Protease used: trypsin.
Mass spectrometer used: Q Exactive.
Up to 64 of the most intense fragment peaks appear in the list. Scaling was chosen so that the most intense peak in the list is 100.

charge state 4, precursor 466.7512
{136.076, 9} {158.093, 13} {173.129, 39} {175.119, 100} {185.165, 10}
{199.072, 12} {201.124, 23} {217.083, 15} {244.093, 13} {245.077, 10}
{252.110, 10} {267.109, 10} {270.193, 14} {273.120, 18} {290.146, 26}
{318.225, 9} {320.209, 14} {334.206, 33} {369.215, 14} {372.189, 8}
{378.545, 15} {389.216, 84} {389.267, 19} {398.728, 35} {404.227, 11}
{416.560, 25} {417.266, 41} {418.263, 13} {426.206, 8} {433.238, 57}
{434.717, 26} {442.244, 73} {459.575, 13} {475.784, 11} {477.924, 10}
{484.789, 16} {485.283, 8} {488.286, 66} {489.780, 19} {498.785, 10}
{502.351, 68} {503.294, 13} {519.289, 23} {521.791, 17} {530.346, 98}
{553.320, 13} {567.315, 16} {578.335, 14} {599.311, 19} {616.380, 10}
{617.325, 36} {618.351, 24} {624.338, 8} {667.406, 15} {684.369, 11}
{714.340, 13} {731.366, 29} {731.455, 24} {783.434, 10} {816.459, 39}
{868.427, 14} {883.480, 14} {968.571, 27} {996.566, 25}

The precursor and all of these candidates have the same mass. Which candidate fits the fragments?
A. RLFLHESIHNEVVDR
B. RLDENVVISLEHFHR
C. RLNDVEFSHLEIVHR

Answer: A

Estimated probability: 0.99
Annotated peaks:
| m/z | ion |
|---|---|
| 158.093 | y1-NH3+ |
| 173.129 | int. SI-CO |
| 175.119 | y1+ |
| 199.072 | int. ES-H2O |
| 201.124 | int. SI |
| 217.083 | int. ES |
| 244.093 | int. NE |
| 252.110 | int. HN |
| 267.109 | int. HE |
| 270.193 | b2+ |
| 273.120 | y2-NH3+ |
| 290.146 | y2+ |
| 334.206 | b5++ |
| 372.189 | y3-NH3+ |
| 378.545 | b9+++ |
| 389.216 | y3+ |
| 389.267 | a3+ |
| 398.728 | b6++ |
| 416.560 | b10+++ |
| 417.266 | b3+ |
| 426.206 | y7-NH3++ |
| 433.238 | b7-H2O++ |
| 434.717 | y7++ |
| 442.244 | b7++ |
| 459.575 | b11+++ |
| 488.286 | y4+ |
| 489.780 | b8-H2O++ |
| 498.785 | b8++ |
| 502.351 | a4+ |
| 530.346 | b4+ |
| 567.315 | b9++ |
| 599.311 | y5-H2O+ |
| 617.325 | y5+ |
| 624.338 | b10++ |
| 667.406 | b5+ |
| 714.340 | y6-NH3+ |
| 731.366 | y6+ |
| 868.427 | y7+ |
| 883.480 | b7+ |
| 968.571 | a8+ |
| 996.566 | b8+ |